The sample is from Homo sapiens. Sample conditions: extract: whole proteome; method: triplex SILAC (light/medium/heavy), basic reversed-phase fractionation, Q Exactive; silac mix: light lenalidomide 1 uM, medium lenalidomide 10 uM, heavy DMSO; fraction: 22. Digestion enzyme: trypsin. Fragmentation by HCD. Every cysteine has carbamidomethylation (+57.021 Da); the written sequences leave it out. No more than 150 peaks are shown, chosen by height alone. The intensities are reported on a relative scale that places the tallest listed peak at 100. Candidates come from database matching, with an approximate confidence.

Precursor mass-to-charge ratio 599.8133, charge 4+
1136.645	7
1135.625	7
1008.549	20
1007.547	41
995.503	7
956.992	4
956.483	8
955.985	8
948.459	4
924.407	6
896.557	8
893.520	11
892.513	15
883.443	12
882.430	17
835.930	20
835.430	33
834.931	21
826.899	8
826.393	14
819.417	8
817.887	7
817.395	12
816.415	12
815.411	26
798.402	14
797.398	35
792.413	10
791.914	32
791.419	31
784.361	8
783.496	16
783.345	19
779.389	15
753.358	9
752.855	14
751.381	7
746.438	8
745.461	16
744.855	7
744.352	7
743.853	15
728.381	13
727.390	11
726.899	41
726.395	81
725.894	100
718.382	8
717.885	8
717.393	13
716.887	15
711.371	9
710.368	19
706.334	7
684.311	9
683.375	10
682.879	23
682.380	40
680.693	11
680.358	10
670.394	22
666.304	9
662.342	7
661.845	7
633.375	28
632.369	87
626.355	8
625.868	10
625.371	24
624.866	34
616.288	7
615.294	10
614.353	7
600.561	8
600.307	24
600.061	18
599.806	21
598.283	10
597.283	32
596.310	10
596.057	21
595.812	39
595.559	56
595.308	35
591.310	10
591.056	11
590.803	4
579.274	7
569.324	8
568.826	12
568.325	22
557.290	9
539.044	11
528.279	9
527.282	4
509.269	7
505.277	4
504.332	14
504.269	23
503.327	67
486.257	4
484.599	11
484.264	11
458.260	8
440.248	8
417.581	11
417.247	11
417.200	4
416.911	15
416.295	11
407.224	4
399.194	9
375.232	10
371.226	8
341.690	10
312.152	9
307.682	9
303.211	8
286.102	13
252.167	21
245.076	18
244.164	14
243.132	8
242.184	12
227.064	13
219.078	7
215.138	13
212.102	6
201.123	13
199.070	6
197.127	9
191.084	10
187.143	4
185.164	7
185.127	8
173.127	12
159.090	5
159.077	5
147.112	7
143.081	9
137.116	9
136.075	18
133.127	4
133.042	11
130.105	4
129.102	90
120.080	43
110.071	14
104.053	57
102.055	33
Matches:
- EDIKEISMSDLKDFLESIRK	almost certain
Modifications: none | Calculated monoisotopic mass: 2395.2305 Da | Precursor mass error: -2.7 ppm | Intensity explained: 74% | Backbone bonds with an ion: 18 of 19 | Source protein: Exocyst complex component 6 (EXOC6, Q8TAG9) | Location: 190-209 | Neutral mass: 2395.224 Da | Residues whose order the peaks leave open: E1-D2
Identified fragments:
a1: 102.055
Imm-M: 104.053
Imm-F: 120.080
y1-18: 129.102
y1-18 iso1: 130.105
y1: 147.112
int IS-28: 173.127
int SM-28: 191.084
int IS: 201.123
int EI-28: 215.138
int SM: 219.078
b2-18: 227.064
int IK: 242.184
int EI: 243.132
b2: 245.076
y4^2: 252.167
y2: 303.211
y5-18^2: 307.682
int IKE: 371.226
y3: 416.295
y10^3: 416.911
y10^3 iso1: 417.247
y10^3 iso2: 417.581
a4: 458.260
y12^3: 484.264
y12^3 iso1: 484.599
b4: 486.257
y4: 503.327
y4 iso1: 504.332
y9^2: 568.325
y9^2 iso1: 568.826
y9^2 iso2: 569.324
precursor-18^4: 595.308
precursor-17^4: 595.559
precursor-17^4 iso1: 595.812
b5-18: 597.283
b5-18 iso1: 598.283
y5-18: 614.353
b5: 615.294
y10^2: 624.866
y10^2 iso1: 625.371
y10^2 iso2: 625.868
y5: 632.369
y5 iso1: 633.375
y17^3: 680.358
y17^3 iso1: 680.693
y11^2: 682.380
y11^2 iso1: 682.879
y11^2 iso2: 683.375
b6-18: 710.368
b6-18 iso1: 711.371
y12-18^2: 716.887
y12-18^2 iso1: 717.393
y12^2: 725.894
y12^2 iso1: 726.395
y12^2 iso2: 726.899
b6: 728.381
b13-18^2: 743.853
b13-18^2 iso1: 744.352
b13-18^2 iso2: 744.855
y6: 745.461
b13^2: 752.855
b13^2 iso1: 753.358
y13^2: 791.419
y13^2 iso1: 791.914
y13^2 iso2: 792.413
b7-18: 797.398
b7-18 iso1: 798.402
b7: 815.411
b7 iso1: 816.415
b14-18^2: 817.395
b14-17^2: 817.887
b14^2: 826.393
b14^2 iso1: 826.899
y14^2: 834.931
y14^2 iso1: 835.430
y14^2 iso2: 835.930
y7: 892.513
y7 iso1: 893.520
y16^2: 955.985
y16^2 iso1: 956.483
y16^2 iso2: 956.992
y8: 1007.547
y8 iso1: 1008.549